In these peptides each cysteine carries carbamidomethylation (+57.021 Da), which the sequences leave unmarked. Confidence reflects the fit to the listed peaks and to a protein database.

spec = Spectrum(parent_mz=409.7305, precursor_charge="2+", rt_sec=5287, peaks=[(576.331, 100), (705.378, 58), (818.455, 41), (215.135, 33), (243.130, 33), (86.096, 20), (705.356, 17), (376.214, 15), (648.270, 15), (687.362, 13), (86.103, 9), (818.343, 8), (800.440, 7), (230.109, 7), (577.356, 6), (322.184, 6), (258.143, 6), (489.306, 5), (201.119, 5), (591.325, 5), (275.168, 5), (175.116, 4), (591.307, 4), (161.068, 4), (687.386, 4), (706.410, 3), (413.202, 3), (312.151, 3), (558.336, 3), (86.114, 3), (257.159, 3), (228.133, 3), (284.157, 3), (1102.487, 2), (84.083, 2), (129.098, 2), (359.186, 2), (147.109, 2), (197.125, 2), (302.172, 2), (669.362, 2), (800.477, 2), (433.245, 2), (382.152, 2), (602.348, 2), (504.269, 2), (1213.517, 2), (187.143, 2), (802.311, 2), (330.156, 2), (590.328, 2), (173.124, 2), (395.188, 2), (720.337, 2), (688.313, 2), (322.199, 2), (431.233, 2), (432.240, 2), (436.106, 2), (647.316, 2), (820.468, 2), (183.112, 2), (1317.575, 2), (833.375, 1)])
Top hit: LESLTQK
Confidence: moderate
Also possible: IESITQK (very weak)
These differ only by I and L, which have the same mass.
Peaks accounted for (top candidate):
147.109 → y_1
275.168 → y_2
376.214 → y_3
489.306 → y_4
576.331 → y_5
705.378 → y_6
243.130 → b_2
257.159 → y_2-H2O
258.143 → y_2-NH3
359.186 → y_3-NH3
558.336 → y_5-H2O
687.362 → y_6-H2O
312.151 → b_3-H2O
215.135 → a_2
302.172 → a_3
818.455 → precursor
183.112 → int SL-H2O
201.119 → int SL
230.109 → int TQ
86.096 → L/I immonium

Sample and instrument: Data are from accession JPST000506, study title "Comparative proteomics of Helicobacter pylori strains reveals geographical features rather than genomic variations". The sample: organism: Helicobacter pylori. The enzyme used for digestion was trypsin.